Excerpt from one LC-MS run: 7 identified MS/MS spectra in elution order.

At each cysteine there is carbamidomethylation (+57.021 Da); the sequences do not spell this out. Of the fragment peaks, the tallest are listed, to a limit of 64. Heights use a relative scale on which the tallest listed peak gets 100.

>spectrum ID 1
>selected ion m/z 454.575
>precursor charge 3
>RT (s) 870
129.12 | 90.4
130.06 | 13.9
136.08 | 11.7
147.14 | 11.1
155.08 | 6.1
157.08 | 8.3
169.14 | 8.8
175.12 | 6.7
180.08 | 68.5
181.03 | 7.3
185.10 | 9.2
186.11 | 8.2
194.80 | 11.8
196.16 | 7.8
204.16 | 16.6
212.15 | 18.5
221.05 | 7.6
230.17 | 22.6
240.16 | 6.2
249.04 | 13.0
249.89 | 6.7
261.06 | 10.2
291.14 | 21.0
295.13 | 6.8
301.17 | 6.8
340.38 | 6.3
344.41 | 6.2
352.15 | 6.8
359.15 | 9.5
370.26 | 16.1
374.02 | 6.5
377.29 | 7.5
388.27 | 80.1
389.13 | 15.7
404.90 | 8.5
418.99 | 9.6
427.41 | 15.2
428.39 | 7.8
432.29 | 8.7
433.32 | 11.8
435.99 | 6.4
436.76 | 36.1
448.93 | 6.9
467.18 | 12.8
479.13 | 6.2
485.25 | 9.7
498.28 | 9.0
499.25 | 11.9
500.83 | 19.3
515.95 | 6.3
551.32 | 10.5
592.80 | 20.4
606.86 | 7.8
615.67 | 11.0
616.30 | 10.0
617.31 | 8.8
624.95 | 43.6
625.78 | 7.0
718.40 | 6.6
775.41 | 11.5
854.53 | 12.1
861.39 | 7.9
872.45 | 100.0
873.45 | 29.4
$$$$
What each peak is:
* 147.14 = y1 +K
* 204.16 = y2 +G
* 291.14 = y3 +S
* 388.27 = y4 +P
* 194.80 = y4 2+
* 718.40 = y7 +TTQ
* 775.41 = y8 +G
* 872.45 = y9 +P
* 436.76 = y9 2+
* 500.83 = y10 2+ +K
* 551.32 = y11 2+ +T
* 624.95 = y12 2+ +M[+15.9949]
* 261.06 = b2 +IM[+15.9949]
* 129.12 = y1-H2O
* 370.26 = y4-H2O
* 498.28 = y5-H2O
* 499.25 = y5-NH3
* 389.13 = y4 13C
* 873.45 = y9 13C
Sequence: IM[+15.9949]TKPGTTQPSGK
Estimated confidence: 99%
PTMs: oxidation on M2
Calculated monoisotopic mass: 1360.7021 Da
Stretches of unproven order: T7-Q9

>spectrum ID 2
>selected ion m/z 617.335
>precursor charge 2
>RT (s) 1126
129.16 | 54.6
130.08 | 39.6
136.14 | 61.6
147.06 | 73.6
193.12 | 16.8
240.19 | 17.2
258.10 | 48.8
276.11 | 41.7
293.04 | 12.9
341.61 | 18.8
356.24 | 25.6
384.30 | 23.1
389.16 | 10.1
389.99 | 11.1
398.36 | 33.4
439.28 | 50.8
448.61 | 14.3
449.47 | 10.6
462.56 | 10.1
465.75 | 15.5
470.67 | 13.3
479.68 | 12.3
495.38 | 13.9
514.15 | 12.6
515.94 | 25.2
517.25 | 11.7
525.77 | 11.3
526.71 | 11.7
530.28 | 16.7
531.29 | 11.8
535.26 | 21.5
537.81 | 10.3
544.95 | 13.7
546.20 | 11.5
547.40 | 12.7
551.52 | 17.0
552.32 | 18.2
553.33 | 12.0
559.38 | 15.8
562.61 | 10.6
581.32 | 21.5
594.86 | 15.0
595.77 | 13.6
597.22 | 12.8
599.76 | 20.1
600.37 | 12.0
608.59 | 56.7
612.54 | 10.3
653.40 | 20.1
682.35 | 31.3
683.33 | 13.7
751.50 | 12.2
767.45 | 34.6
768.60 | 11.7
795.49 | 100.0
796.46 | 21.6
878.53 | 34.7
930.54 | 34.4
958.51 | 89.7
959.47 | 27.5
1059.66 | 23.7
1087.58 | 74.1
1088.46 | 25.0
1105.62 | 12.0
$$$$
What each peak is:
* 147.06 = y1 +K
* 276.11 = y2 +E
* 439.28 = y3 +Y
* 552.32 = y4 +L
* 653.40 = y5 +T
* 878.53 = y7 +PQ
* 356.24 = b3 +AQR
* 581.32 = b5 +PQ
* 682.35 = b6 +T
* 795.49 = b7 +L
* 398.36 = b7 2+
* 958.51 = b8 +Y
* 1087.58 = b9 +E
* 129.16 = y1-H2O
* 535.26 = y4-NH3
* 608.59 = precursor-H2O 2+
* 136.14 = imm(Y)
* 683.33 = b6 13C
* 796.46 = b7 13C
* 959.47 = b8 13C
* 1088.46 = b9 13C
Sequence: AQRPQTLYEK
Estimated confidence: 99%
PTMs: none
Calculated monoisotopic mass: 1232.6513 Da
Stretches of unproven order: A1-R3, P4-Q5

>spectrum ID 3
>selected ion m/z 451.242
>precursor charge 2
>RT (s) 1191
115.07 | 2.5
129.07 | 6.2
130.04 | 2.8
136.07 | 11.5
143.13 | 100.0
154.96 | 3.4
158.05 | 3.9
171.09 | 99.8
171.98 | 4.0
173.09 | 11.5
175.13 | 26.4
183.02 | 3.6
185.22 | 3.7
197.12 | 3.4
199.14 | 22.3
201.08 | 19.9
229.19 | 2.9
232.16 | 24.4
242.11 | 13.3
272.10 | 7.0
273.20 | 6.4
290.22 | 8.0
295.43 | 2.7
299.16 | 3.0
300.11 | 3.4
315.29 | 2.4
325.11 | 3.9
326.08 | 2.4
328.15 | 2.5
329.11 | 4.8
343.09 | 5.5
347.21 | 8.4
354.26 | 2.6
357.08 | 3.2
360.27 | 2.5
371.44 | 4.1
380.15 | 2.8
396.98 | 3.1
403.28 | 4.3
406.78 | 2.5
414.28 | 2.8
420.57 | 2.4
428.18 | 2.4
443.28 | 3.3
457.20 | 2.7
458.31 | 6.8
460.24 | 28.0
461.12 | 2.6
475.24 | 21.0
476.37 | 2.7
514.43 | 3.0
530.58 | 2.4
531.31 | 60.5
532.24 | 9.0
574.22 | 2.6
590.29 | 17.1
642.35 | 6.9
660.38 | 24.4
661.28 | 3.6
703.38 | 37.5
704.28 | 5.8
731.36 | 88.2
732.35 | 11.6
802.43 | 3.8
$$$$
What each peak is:
* 175.13 = y1 +R
* 290.22 = y2 +D
* 403.28 = y3 +I
* 460.24 = y4 +G
* 531.31 = y5 +A
* 660.38 = y6 +E
* 731.36 = y7 +A
* 171.09 = b2 +AV
* 242.11 = b3 +A
* 158.05 = y1-NH3
* 272.10 = y2-H2O
* 642.35 = y6-H2O
* 143.13 = a2
* 414.28 = a5
* 461.12 = y4 13C
* 532.24 = y5 13C
* 661.28 = y6 13C
* 732.35 = y7 13C
Sequence: AVAEAGIDR
Estimated confidence: 99%
PTMs: none
Calculated monoisotopic mass: 900.4665 Da
Stretches of unproven order: A1-V2

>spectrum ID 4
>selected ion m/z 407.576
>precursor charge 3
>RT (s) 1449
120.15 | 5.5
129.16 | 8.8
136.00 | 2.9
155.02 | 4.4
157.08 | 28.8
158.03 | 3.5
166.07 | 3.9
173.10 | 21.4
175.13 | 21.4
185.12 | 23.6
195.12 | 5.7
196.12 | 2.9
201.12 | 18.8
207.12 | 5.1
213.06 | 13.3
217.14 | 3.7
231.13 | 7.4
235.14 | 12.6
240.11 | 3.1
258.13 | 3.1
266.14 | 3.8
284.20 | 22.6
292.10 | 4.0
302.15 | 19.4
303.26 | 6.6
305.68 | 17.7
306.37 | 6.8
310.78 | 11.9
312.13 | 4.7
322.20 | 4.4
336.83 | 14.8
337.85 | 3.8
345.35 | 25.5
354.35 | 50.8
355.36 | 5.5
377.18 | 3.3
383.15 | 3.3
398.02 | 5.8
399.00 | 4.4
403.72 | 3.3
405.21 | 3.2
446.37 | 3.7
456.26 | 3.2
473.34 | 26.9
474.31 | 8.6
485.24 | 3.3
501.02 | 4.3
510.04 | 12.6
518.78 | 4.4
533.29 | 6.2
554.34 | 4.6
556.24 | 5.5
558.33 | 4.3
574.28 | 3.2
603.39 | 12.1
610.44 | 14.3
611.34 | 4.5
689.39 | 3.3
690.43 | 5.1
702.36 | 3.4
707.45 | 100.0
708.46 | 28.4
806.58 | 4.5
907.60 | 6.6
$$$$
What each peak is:
* 175.13 = y1 +R
* 473.34 = y4 +GLK
* 610.44 = y5 +H
* 305.68 = y5 2+
* 707.45 = y6 +P
* 354.35 = y6 2+
* 806.58 = y7 +V
* 907.60 = y8 +T
* 518.78 = y9 2+ +E
* 554.34 = y10 2+ +A
* 185.12 = b2 +IA
* 456.26 = y4-NH3
* 690.43 = y6-NH3
* 510.04 = y9-H2O 2+
* 157.08 = y1-H2O or a2
* 474.31 = y4 13C
* 708.46 = y6 13C
Sequence: IAETVPHGLKR
Estimated confidence: 99%
PTMs: none
Calculated monoisotopic mass: 1219.7037 Da
Stretches of unproven order: G8-K10

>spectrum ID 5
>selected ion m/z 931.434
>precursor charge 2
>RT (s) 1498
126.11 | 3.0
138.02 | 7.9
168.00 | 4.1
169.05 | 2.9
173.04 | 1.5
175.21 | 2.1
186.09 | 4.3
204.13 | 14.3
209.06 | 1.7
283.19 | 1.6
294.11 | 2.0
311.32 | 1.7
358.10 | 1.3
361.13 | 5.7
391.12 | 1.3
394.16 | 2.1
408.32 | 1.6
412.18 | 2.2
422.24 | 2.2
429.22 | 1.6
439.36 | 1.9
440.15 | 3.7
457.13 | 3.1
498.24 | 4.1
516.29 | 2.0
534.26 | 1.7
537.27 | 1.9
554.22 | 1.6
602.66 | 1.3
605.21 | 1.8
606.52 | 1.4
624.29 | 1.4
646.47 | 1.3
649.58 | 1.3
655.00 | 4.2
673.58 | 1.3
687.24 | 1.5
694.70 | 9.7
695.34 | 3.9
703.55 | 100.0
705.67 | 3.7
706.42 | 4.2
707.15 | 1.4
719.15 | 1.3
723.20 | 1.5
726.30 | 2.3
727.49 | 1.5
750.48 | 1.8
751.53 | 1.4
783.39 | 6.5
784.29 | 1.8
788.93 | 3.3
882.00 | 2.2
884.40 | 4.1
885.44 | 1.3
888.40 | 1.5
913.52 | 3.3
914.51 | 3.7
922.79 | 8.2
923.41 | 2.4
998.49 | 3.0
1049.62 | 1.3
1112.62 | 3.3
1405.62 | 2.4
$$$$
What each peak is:
* 175.21 = y1 +R
* 361.13 = y3 +GE
* 498.24 = y4 +H
* 726.30 = y6 +PM
* 783.39 = y7 +G
* 884.40 = y8 +T
* 998.49 = y9 +N
* 1112.62 = y10 +N
* 655.00 = y12 2+ +PV
* 1405.62 = y13 +P
* 703.55 = y13 2+
* 788.93 = y15 2+ +GN
* 882.00 = y17 2+ +GE
* 457.13 = b5
* 440.15 = b5-NH3
* 694.70 = y13-H2O 2+ or y13-NH3 2+
* 784.29 = y7 13C
* 885.44 = y8 13C
Sequence: VGEGNPPVNNTGPMHGER
Estimated confidence: 99%
PTMs: none
Calculated monoisotopic mass: 1860.8537 Da
Stretches of unproven order: G2-E3, G4-N5, P7-V8, P13-M14, G16-E17

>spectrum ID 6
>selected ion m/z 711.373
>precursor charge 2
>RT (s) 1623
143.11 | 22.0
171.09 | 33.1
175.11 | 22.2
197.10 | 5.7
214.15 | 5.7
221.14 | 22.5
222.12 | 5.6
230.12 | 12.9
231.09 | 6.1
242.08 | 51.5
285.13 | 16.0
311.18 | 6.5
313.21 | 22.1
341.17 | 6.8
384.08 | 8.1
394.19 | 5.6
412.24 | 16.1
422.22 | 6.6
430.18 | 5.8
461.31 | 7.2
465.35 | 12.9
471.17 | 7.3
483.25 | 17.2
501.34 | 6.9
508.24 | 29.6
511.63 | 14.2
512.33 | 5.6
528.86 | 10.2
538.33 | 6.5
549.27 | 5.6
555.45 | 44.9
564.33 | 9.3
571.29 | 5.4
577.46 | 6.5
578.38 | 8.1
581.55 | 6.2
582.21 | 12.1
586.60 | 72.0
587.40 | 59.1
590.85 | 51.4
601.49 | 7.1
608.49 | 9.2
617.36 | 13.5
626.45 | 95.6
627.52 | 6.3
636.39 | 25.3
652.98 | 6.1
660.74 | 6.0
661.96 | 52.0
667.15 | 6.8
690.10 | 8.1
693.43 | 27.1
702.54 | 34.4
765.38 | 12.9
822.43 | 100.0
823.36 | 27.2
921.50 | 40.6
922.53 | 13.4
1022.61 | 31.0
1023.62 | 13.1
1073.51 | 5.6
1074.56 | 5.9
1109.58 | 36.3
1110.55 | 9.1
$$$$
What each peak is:
* 175.11 = y1 +R
* 508.24 = y4 +GFE
* 636.39 = y5 +K
* 765.38 = y6 +E
* 822.43 = y7 +G
* 921.50 = y8 +V
* 461.31 = y8 2+
* 1022.61 = y9 +T
* 1109.58 = y10 +S
* 555.45 = y10 2+
* 590.85 = y11 2+ +A
* 626.45 = y12 2+ +A
* 661.96 = y13 2+ +A
* 171.09 = b2 +VA
* 242.08 = b3 +A
* 313.21 = b4 +A
* 501.34 = b6 +ST
* 617.36 = y12-H2O 2+
* 652.98 = y13-H2O 2+
* 483.25 = b6-H2O
* 143.11 = a2
* 214.15 = a3
* 285.13 = a4
* 702.54 = precursor-H2O 2+
* 823.36 = y7 13C
* 922.53 = y8 13C
* 1023.62 = y9 13C
* 1110.55 = y10 13C
Sequence: VAAASTVGEKGFER
Estimated confidence: 99%
PTMs: none
Calculated monoisotopic mass: 1420.7310 Da
Stretches of unproven order: G11-E13

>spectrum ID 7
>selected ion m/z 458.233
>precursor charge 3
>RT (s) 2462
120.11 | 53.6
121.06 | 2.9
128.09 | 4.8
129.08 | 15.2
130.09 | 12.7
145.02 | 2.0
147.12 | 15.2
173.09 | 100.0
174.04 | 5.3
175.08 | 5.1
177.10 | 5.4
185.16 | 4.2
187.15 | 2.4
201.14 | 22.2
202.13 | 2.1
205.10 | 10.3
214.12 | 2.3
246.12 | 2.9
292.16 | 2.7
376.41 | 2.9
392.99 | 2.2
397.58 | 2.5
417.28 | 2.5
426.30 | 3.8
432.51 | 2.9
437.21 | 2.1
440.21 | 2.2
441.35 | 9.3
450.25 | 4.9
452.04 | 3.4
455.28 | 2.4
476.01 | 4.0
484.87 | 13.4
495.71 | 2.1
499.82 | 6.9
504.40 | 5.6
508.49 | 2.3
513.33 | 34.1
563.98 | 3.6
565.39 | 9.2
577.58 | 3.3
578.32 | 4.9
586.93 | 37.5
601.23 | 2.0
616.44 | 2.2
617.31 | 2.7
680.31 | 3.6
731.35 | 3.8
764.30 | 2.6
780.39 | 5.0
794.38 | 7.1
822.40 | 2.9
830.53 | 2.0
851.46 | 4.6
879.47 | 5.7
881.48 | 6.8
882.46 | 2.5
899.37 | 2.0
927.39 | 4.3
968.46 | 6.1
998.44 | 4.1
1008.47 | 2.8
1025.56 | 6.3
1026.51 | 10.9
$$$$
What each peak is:
* 147.12 = y1 +K
* 246.12 = y2 +V
* 205.10 = y3 2+ +Y
* 565.39 = y4 +R
* 680.31 = y5 +D
* 794.38 = y6 +N
* 881.48 = y7 +S
* 441.35 = y7 2+
* 968.46 = y8 +S
* 484.87 = y8 2+
* 1025.56 = y9 +G
* 513.33 = y9 2+
* 586.93 = y10 2+ +F
* 201.14 = b2 +SL
* 129.08 = y1-H2O
* 173.09 = a2
* 120.11 = imm(F)
* 882.46 = y7 13C
Sequence: SLFGSSNDRYVK
Estimated confidence: 99%
PTMs: none
Calculated monoisotopic mass: 1371.6783 Da
Stretches of unproven order: S1-L2

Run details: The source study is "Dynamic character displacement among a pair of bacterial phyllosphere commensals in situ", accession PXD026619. The study's record names Rhizobium sp. Leaf68 and Sphingomonas sp. Leaf257. Two leaf commensal bacteria, Sphingomonas Leaf257 and Rhizobium Leaf68, were recovered from Arabidopsis phyllosphere after mono- or co-colonization and their proteomes compared. Growth on agar served as a reference to in planta conditions. The aim was to test whether co-occurrence shifts proteome allocation. Enzyme used for proteolysis: trypsin. These are HCD spectra acquired on Orbitrap Fusion. Fragment masses are of low resolution, good to about 0.5 m/z.